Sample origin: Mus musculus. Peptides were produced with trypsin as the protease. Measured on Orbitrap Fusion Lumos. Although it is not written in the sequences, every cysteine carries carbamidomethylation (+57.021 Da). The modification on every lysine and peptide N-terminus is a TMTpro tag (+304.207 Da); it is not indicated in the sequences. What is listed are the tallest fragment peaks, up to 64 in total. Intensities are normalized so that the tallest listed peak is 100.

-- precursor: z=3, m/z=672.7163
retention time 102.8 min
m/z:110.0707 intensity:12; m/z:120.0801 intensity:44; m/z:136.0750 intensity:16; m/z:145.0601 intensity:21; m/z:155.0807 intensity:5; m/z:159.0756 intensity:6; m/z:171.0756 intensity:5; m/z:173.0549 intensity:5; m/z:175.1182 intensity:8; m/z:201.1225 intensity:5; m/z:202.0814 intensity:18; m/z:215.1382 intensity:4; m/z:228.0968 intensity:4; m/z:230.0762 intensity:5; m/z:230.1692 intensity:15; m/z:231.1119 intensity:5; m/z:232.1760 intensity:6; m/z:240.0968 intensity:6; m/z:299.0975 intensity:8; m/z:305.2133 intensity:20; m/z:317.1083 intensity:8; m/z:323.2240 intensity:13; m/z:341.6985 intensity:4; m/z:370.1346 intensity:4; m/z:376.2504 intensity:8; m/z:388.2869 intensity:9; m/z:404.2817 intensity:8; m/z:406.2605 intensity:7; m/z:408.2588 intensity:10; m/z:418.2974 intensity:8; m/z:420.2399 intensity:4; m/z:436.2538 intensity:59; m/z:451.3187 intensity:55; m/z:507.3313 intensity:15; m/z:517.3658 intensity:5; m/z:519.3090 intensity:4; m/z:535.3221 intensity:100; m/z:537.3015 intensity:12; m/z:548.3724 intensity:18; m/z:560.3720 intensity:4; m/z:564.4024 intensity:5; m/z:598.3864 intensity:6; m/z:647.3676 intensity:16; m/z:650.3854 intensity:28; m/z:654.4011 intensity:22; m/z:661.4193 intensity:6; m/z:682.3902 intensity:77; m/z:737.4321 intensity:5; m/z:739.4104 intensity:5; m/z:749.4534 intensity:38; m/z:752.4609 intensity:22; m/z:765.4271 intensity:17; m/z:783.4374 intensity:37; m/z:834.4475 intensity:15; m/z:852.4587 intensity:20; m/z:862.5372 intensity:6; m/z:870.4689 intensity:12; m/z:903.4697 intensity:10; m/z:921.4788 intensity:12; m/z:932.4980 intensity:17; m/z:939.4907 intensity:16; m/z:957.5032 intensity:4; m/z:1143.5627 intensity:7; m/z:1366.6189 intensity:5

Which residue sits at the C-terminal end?
K = lysine.

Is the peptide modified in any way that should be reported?
No modification to report.

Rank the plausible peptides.
1. TMIVLAESDPGFK: 0.99

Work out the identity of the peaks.
y(1) at 451.3187, imm F at 120.0801, b(4) at 749.4534, b(3) at 650.3854, y(4) at 752.4609, cleaved tag at 305.2133, b(2) at 537.3015, b(1) at 406.2605, b(5) at 862.5372, y(2) at 598.3864

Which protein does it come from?
Protein Noxp20 (Fam114a1, Q9D281), residues 239 to 251.